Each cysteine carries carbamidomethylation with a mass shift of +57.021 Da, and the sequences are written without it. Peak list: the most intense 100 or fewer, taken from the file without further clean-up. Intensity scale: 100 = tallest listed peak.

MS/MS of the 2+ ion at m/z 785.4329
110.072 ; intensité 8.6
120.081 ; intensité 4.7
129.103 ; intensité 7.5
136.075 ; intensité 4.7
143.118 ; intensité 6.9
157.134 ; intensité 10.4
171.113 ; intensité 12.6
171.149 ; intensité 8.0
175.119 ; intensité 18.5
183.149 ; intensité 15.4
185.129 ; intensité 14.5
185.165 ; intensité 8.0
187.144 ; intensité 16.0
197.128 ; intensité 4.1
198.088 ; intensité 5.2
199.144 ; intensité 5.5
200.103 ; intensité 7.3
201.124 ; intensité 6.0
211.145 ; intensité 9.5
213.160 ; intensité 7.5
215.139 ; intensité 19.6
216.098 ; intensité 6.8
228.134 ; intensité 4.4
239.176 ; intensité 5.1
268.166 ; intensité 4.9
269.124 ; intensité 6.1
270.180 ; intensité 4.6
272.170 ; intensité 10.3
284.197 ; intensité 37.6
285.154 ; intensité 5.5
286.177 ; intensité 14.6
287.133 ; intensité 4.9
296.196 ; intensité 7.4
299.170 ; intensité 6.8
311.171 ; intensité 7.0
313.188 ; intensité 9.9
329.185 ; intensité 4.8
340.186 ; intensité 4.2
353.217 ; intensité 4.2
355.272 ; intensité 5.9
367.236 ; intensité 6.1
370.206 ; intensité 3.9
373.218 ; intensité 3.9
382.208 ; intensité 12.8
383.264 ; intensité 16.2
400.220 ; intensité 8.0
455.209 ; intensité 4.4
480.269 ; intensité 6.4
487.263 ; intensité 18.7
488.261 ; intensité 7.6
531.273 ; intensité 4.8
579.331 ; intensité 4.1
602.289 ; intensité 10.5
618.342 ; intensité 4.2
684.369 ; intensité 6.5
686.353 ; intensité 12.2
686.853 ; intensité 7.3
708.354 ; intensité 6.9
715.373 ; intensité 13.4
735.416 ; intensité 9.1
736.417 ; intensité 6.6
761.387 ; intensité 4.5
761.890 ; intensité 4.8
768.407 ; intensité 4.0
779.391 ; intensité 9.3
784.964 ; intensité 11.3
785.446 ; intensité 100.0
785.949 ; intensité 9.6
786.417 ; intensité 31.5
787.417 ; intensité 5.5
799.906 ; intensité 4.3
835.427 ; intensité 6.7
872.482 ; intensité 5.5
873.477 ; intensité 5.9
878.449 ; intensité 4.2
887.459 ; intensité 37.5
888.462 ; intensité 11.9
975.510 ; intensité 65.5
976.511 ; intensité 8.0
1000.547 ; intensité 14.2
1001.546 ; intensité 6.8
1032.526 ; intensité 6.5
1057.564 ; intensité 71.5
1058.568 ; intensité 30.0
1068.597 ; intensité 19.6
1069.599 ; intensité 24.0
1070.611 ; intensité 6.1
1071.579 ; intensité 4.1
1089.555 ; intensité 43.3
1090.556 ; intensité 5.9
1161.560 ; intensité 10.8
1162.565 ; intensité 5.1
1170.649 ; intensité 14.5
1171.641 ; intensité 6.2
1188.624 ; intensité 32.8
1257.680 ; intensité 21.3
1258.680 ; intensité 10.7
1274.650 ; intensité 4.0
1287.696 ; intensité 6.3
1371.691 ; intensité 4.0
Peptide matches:
* LAQSLGLTALDNTPR 99%
Elemental formula: C67H116N20O23
Monoisotopic mass: 1568.8522 Da
Precursor mass error: -0.6 ppm
Observed mass: 1568.851 Da
Order not fixed by the main ion series: L1-A2, T8-A9
Fragment assignments: 157.134 a2, 175.119 y1, 185.129 b2, 268.166 internal LTA-H2O, 269.124 internal AQS-H2O, 272.170 y2, 284.197 internal LGL, 286.177 internal LTA, 287.133 internal AQS, 311.171 internal QSL-H2O, 313.188 b3, 329.185 internal QSL, 373.218 y3, 382.208 b4-H2O, 400.220 b4, 487.263 y4, 602.289 y5, 684.369 y13-H2O^2, 715.373 y6, 768.407 y7-H2O, 887.459 y8, 888.462 y8 isotope, 1000.547 y9, 1001.546 y9 isotope, 1057.564 y10, 1058.568 y10 isotope, 1170.649 y11, 1257.680 y12, 1258.680 y12 isotope
Probable second peptide in the scan: VVPLEDAEVSAELAK, 2+, precursor 785.42. Ions: 199.144 b2, 296.196 b3, 618.342 y6, 1032.526 y10, 1161.560 y11, 1274.650 y12

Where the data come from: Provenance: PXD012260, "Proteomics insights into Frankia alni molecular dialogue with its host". Organism(s): Frankia alni ACN14a. The sample: strain: ACN14a. The proteins underwent trypsin digestion. What were the spectra measured on? Q Exactive.